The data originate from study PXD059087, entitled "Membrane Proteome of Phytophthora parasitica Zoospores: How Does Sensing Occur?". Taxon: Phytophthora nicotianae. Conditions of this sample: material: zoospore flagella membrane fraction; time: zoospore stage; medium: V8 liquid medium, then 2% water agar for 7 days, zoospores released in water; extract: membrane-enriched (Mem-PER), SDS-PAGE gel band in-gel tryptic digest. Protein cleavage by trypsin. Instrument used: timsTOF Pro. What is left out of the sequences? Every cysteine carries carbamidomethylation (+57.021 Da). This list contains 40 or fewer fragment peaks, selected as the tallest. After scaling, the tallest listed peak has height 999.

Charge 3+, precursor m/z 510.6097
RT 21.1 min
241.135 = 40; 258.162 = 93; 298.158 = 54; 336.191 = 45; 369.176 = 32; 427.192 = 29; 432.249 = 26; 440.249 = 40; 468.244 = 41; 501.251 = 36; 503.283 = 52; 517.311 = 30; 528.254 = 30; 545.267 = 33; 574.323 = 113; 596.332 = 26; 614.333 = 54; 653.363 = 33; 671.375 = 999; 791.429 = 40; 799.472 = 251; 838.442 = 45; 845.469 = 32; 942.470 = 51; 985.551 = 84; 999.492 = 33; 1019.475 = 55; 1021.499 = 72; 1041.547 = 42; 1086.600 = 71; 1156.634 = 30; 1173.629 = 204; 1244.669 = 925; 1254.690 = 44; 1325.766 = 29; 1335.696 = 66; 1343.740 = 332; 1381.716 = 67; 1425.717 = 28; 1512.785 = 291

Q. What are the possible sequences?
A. WVASTWKPAAEVGK
Est. probability: 99%

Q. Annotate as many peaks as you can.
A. 258.162 is a2; 336.191 is y7 2+; 369.176 is int. PAAE; 432.249 is y4; 468.244 is int. PAAEV; 503.283 is y5; 574.323 is y6; 653.363 is y7-H2O; 671.375 is y7; 799.472 is y8; 985.551 is y9; 1086.600 is y10; 1173.629 is y11; 1244.669 is y12; 1343.740 is y13

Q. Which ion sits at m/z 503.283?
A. The annotation at m/z 503.283 is y5, which stands for the last 5 residues (AEVGK), charge 1+.